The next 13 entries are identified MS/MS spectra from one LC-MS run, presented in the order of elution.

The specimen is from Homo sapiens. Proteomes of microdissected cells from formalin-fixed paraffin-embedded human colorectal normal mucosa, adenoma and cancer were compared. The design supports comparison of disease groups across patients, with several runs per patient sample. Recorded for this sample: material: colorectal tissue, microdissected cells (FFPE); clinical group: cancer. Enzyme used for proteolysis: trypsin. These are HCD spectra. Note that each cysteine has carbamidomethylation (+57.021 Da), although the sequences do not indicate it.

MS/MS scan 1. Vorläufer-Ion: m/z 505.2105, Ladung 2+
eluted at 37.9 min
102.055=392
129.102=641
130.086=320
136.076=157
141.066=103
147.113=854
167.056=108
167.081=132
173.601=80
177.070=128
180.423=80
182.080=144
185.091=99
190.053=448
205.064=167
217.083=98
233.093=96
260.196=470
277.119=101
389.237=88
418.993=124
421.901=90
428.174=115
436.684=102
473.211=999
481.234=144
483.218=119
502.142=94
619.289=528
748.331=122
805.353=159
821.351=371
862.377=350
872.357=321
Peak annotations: [(147.11, "y1 +K"), (260.20, "y2 +L"), (389.24, "y3 +E"), (619.29, "y5 +DD"), (748.33, "y6 +E"), (805.35, "y7 +G"), (862.38, "y8 +G"), (205.06, "b2 +M[Oxidation]G"), (129.10, "y1-H2O"), (130.09, "y1-NH3"), (141.07, "b2-CH4SO"), (177.07, "a2"), (473.21, "parent-CH4SO²⁺"), (102.06, "imm(E)")]
Peptide candidates:
1) M[Oxidation]GGEDDELK (99%)

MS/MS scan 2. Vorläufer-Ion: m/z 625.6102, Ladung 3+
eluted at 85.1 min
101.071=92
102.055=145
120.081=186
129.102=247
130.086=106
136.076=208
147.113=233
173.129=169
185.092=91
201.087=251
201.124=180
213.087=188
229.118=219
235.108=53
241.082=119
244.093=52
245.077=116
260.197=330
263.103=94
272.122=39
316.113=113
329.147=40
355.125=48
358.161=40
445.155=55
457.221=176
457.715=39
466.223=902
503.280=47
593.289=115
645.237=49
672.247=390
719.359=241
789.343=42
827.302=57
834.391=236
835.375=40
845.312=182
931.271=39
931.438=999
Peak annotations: [(147.11, "y1 +K"), (260.20, "y2 +I"), (503.28, "y4 +QD"), (719.36, "y6 +SE"), (834.39, "y7 +D"), (931.44, "y8 +P"), (466.22, "y8²⁺"), (272.12, "b3 +GDV"), (645.24, "b6 +EED"), (845.31, "b8 +EA"), (129.10, "y1-H2O"), (130.09, "y1-NH3"), (457.22, "y8-H2O²⁺"), (827.30, "b8-H2O"), (185.09, "int(PD-CO)"), (201.09, "int(EA)"), (201.12, "int(VE-CO)"), (213.09, "int(PD)"), (229.12, "int(VE)"), (244.09, "int(QD)"), (245.08, "int(ED)"), (316.11, "int(DEA)"), (358.16, "int(VEE)"), (445.16, "int(EDEA)"), (672.25, "int(PDSEQD)"), (101.07, "imm(Q)"), (102.06, "imm(E)")]
Peptide candidates:
1) GDVEEDEAVPDSEQDIK (99%)

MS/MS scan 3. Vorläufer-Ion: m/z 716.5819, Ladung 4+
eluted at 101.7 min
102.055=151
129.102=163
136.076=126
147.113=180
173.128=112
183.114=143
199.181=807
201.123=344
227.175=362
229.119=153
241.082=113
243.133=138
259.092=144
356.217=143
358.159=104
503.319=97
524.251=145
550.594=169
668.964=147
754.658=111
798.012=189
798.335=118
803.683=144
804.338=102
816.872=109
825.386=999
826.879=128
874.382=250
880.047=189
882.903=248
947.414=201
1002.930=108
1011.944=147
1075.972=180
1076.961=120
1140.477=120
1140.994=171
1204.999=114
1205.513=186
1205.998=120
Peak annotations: [(147.11, "y1 +K"), (524.25, "y9²⁺"), (825.39, "y14²⁺"), (550.59, "y14³⁺"), (882.90, "y15²⁺ +D"), (947.41, "y16²⁺ +E"), (1075.97, "y18²⁺ +EQ"), (1140.48, "y19²⁺ +E"), (1205.00, "y20²⁺ +E"), (803.68, "y20³⁺"), (227.18, "b2 +II"), (356.22, "b3 +E"), (129.10, "y1-H2O"), (816.87, "y14-NH3²⁺"), (1002.93, "y17-NH3²⁺"), (199.18, "a2"), (201.12, "int(EV-CO)"), (229.12, "int(EV)"), (241.08, "int(EE-H2O)"), (243.13, "int(IE)"), (259.09, "int(EE)"), (358.16, "int(EVE)"), (102.06, "imm(E)"), (136.08, "imm(Y)")]
Peptide candidates:
1) IIEVEEEQEDPYLNDRCRGGGPCK (90%)

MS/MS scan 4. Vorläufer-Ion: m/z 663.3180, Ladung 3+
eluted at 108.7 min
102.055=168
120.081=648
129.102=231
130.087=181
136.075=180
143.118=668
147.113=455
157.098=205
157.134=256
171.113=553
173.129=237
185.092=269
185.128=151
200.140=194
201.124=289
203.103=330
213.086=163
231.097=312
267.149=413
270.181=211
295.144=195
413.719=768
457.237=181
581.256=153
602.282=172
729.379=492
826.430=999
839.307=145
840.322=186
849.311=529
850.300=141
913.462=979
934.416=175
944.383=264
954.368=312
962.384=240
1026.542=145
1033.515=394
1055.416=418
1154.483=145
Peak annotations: [(147.11, "y1 +K"), (729.38, "y6"), (826.43, "y7 +P"), (413.72, "y7²⁺"), (913.46, "y8 +S"), (457.24, "y8²⁺"), (1026.54, "y9 +I"), (231.10, "b2 +TE"), (849.31, "b8"), (129.10, "y1-H2O"), (130.09, "y1-NH3"), (213.09, "b2-H2O"), (944.38, "b9-H2O"), (203.10, "a2"), (157.10, "int(SP-CO)"), (173.13, "int(IS-CO)"), (185.09, "int(SP)"), (201.12, "int(IS)"), (581.26, "int(PPQEE)"), (102.06, "imm(E)")]
Peptide candidates:
1) TESGEETDLISPPQEEVK (90%)

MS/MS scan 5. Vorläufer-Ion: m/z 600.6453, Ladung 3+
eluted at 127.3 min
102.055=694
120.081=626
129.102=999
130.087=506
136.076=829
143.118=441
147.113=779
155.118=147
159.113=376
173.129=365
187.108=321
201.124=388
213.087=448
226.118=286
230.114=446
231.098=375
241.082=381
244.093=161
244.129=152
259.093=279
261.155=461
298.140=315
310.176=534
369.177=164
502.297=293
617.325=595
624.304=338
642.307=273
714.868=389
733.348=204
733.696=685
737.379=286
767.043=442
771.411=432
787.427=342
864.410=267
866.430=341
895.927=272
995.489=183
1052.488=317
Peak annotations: [(147.11, "y1 +K"), (261.16, "y2 +N"), (502.30, "y4 +QI"), (617.33, "y5 +D"), (787.43, "y7 +GL"), (714.87, "y12²⁺"), (771.41, "y13²⁺ +L"), (259.09, "b2 +EQ[Deamidated]"), (129.10, "y1-H2O"), (130.09, "y1-NH3"), (244.13, "y2-NH3"), (241.08, "b2-H2O"), (624.30, "b5-H2O"), (866.43, "b7-H2O"), (995.49, "b8-H2O"), (1052.49, "b9-H2O"), (102.06, "a1"), (231.10, "a2"), (244.09, "int(DQ)")]
Peptide candidates:
1) EQ[Deamidated]LNRIEEGLDQINK (99%)

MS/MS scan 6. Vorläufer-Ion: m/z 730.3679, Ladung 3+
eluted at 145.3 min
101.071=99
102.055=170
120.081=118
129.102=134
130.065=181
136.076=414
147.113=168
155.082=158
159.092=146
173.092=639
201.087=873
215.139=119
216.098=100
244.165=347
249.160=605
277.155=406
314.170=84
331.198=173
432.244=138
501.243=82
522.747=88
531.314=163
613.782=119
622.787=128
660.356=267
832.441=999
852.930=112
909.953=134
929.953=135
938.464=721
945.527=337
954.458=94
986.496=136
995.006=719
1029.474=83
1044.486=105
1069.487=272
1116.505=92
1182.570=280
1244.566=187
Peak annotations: [(147.11, "y1 +K"), (244.17, "y2 +P"), (331.20, "y3 +S"), (432.24, "y4 +T"), (531.31, "y5 +V"), (660.36, "y6 +E"), (832.44, "y8 +TA"), (945.53, "y9 +I"), (852.93, "y15²⁺"), (909.95, "y16²⁺ +N"), (938.46, "y17²⁺ +G"), (995.01, "y18²⁺ +L"), (201.09, "b2 +AE"), (314.17, "b3 +L"), (1029.47, "b9"), (1116.51, "b10 +S"), (1244.57, "b11 +Q"), (622.79, "b11²⁺"), (929.95, "b17²⁺"), (129.10, "y1-H2O"), (986.50, "y18-NH3²⁺"), (613.78, "b11-H2O²⁺"), (173.09, "a2"), (215.14, "int(IT)"), (216.10, "int(SQ)"), (101.07, "imm(Q)"), (102.06, "imm(E)"), (159.09, "imm(W)")]
Peptide candidates:
1) AELGNSRDWSQITAEVTSPK (99%)

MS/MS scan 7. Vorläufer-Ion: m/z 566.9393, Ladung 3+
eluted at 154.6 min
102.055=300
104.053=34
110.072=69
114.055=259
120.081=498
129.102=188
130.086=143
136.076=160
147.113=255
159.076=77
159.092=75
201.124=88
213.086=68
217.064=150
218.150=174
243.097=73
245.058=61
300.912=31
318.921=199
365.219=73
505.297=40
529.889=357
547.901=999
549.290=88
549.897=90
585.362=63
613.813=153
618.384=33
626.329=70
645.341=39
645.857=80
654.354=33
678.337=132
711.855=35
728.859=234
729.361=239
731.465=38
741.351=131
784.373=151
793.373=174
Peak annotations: [(147.11, "y1 +K"), (218.15, "y2 +A"), (365.22, "y3 +F"), (626.33, "y5 +NF"), (741.35, "y6 +D"), (549.29, "y9²⁺ +RSL"), (613.81, "y10²⁺ +E"), (678.34, "y11²⁺ +E"), (728.86, "y12²⁺ +T"), (793.37, "y13²⁺ +E"), (114.06, "b1 +[Acetyl]-A"), (243.10, "b2 +E"), (129.10, "y1-H2O"), (130.09, "y1-NH3"), (201.12, "y2-NH3"), (784.37, "y13-H2O²⁺"), (102.06, "imm(E)"), (120.08, "imm(F)"), (729.36, "y12²⁺+i")]
Peptide candidates:
1) [Acetyl]-AETEERSLDNFFAK (99%)

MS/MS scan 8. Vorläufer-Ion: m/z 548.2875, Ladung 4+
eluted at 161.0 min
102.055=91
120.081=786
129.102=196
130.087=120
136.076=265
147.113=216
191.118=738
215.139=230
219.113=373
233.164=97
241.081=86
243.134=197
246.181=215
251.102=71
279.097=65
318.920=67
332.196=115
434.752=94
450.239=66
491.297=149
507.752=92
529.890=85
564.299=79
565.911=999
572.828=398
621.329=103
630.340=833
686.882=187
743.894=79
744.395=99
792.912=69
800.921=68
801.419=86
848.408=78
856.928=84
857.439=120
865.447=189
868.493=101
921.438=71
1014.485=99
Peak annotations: [(147.11, "y1 +K"), (246.18, "y2 +V"), (868.49, "y7"), (434.75, "y7²⁺"), (491.30, "y8²⁺ +I"), (572.83, "y9²⁺ +Y"), (630.34, "y10²⁺ +D"), (686.88, "y11²⁺ +L"), (800.92, "y13²⁺ +NN"), (865.45, "y14²⁺ +E"), (219.11, "b2 +AF"), (332.20, "b3 +L"), (129.10, "y1-H2O"), (130.09, "y1-NH3"), (621.33, "y10-H2O²⁺"), (856.93, "y14-NH3²⁺"), (191.12, "a2"), (215.14, "int(LE-CO)"), (243.13, "int(LE)"), (251.10, "int(DY-CO)"), (279.10, "int(DY)"), (102.06, "imm(E)"), (120.08, "imm(F)"), (136.08, "imm(Y)"), (801.42, "y13²⁺+i")]
Peptide candidates:
1) AFLEENNLDYIIRSHEVK (99%)

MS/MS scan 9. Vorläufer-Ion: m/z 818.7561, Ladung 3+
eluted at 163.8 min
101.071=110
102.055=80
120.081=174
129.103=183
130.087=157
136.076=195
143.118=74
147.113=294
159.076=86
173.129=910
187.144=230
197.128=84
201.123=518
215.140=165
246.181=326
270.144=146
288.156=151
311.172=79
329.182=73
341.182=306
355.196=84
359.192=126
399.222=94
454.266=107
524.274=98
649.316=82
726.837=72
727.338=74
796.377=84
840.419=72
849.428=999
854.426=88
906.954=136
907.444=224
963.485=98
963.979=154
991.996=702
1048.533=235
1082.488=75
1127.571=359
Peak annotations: [(147.11, "y1 +K"), (246.18, "y2 +V"), (524.27, "y4 +YD"), (849.43, "y16²⁺"), (963.49, "y18²⁺ +LD"), (992.00, "y19²⁺ +G"), (1048.53, "y20²⁺ +L"), (1127.57, "y22²⁺ +SA"), (201.12, "b2 +TV"), (288.16, "b3 +S"), (359.19, "b4 +A"), (129.10, "y1-H2O"), (130.09, "y1-NH3"), (840.42, "y16-H2O²⁺"), (270.14, "b3-H2O"), (341.18, "b4-H2O"), (454.27, "b5-H2O"), (173.13, "a2"), (159.08, "int(SA)"), (329.18, "int(SALG)"), (399.22, "int(LGLD)"), (136.08, "imm(Y)"), (963.98, "y18²⁺+i")]
Peptide candidates:
1) TVSALGLDPSGARLVTGGYDYDVK (90%)

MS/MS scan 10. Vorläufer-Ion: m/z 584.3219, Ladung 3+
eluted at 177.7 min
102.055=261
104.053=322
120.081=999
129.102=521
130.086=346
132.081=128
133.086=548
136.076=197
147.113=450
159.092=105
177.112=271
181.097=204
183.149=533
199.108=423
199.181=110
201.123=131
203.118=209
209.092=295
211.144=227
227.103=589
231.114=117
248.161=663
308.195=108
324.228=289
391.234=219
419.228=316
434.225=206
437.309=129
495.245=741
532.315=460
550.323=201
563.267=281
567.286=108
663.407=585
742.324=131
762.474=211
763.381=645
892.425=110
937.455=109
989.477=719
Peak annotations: [(147.11, "y1 +K"), (248.16, "y2 +T"), (434.23, "y4 +AD"), (563.27, "y5 +E"), (763.38, "y7 +SL"), (892.43, "y8 +E"), (989.48, "y9 +P"), (495.25, "y9²⁺"), (227.10, "b2 +EP"), (550.32, "b5 +PII"), (663.41, "b6 +I"), (762.47, "b7 +V"), (129.10, "y1-H2O"), (130.09, "y1-NH3"), (209.09, "b2-H2O"), (419.23, "b4-H2O"), (532.32, "b5-H2O"), (102.06, "a1"), (199.11, "a2"), (183.15, "int(PI-CO)"), (201.12, "int(SL)"), (211.14, "int(PI)"), (308.20, "int(PPI)"), (324.23, "int(PII)"), (437.31, "int(PIII)")]
Peptide candidates:
1) EPPIIIVPESLEADTK (99%)

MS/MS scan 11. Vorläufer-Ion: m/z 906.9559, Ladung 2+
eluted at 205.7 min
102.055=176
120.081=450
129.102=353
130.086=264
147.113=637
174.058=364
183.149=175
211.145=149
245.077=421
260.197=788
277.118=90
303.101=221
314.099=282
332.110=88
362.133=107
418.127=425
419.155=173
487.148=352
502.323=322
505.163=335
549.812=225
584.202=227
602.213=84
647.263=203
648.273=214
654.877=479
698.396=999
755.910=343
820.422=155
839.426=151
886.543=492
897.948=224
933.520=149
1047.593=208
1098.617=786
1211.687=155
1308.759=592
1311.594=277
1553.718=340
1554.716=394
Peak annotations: [(147.11, "y1 +K"), (260.20, "y2 +L"), (502.32, "y4 +IE"), (886.54, "y7 +LRD"), (1098.62, "y9 +PD"), (549.81, "y9²⁺"), (1211.69, "y10 +L"), (1308.76, "y11 +P"), (654.88, "y11²⁺"), (698.40, "y12²⁺ +S"), (755.91, "y13²⁺ +D"), (820.42, "y14²⁺ +E"), (174.06, "b1 +[Acetyl]-M"), (303.10, "b2 +E"), (418.13, "b3 +D"), (505.16, "b4 +S"), (602.21, "b5 +P"), (1311.59, "b11"), (1553.72, "b13 +IE"), (129.10, "y1-H2O"), (130.09, "y1-NH3"), (487.15, "b4-H2O"), (584.20, "b5-H2O"), (897.95, "parent-H2O²⁺"), (183.15, "int(PL-CO)"), (211.15, "int(PL)"), (245.08, "int(ED)"), (314.10, "int(EDS-H2O)"), (332.11, "int(EDS)"), (102.06, "imm(E)"), (1554.72, "b13+i")]
Peptide candidates:
1) [Acetyl]-MEDSPLPDLRDIELK (99%)

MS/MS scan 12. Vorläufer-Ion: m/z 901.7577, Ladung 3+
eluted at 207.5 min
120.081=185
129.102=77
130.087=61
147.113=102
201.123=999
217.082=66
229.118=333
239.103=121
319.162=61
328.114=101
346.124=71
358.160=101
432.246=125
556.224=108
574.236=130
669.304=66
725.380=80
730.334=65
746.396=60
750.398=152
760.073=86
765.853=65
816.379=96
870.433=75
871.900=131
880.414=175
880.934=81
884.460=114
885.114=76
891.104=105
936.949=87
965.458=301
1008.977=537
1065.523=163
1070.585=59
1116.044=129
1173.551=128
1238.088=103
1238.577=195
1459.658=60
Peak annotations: [(147.11, "y1 +K"), (319.16, "y3 +GD"), (432.25, "y4 +L"), (1459.66, "y13"), (730.33, "y13²⁺"), (765.85, "y14²⁺ +A"), (816.38, "y15²⁺ +T"), (880.41, "y16²⁺ +Q"), (936.95, "y17²⁺ +I"), (965.46, "y18²⁺ +G"), (1008.98, "y19²⁺ +S"), (1065.52, "y20²⁺ +L"), (1116.04, "y21²⁺ +T"), (1238.09, "y23²⁺ +ED"), (229.12, "b2 +DI"), (358.16, "b3 +E"), (574.24, "b5 +DT"), (1173.55, "b11"), (129.10, "y1-H2O"), (130.09, "y1-NH3"), (871.90, "y16-NH3²⁺"), (556.22, "b5-H2O"), (669.30, "b6-H2O"), (201.12, "a2"), (217.08, "int(DT)"), (328.11, "int(EDT-H2O)"), (346.12, "int(EDT)"), (120.08, "imm(F)")]
Peptide candidates:
1) DIEDTLSGIQTAGCGSTFFRDLGDK (99%)

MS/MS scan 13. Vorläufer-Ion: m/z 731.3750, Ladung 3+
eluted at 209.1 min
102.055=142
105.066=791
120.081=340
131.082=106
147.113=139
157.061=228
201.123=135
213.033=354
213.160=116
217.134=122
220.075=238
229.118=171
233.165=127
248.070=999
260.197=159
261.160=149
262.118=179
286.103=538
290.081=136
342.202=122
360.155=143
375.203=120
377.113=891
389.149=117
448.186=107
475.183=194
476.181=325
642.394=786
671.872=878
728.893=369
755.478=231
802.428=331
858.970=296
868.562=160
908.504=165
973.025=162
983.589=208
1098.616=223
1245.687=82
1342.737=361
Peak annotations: [(147.11, "y1 +K"), (260.20, "y2 +I"), (642.39, "y5 +PRE"), (755.48, "y6 +I"), (868.56, "y7 +I"), (983.59, "y8 +D"), (1098.62, "y9 +D"), (1245.69, "y10 +F"), (1342.74, "y11 +P"), (671.87, "y11²⁺"), (728.89, "y12²⁺ +N"), (802.43, "y13²⁺ +F"), (858.97, "y14²⁺ +L"), (908.50, "y15²⁺ +V"), (973.03, "y16²⁺ +E"), (248.07, "b2 +SC"), (377.11, "b3 +E"), (476.18, "b4 +V"), (220.08, "a2"), (448.19, "a4"), (201.12, "int(EV-CO)"), (213.16, "int(VL)"), (229.12, "int(EV)"), (233.17, "int(LF-CO)"), (261.16, "int(LF)"), (262.12, "int(FN)"), (290.08, "int(CE)"), (342.20, "int(EVL)"), (360.16, "int(PFD)"), (375.20, "int(LFN)"), (389.15, "int(CEV)"), (475.18, "int(PFDD)"), (102.06, "imm(E)"), (120.08, "imm(F)")]
Peptide candidates:
1) SCEVLFNPFDDIIPREIK (99%)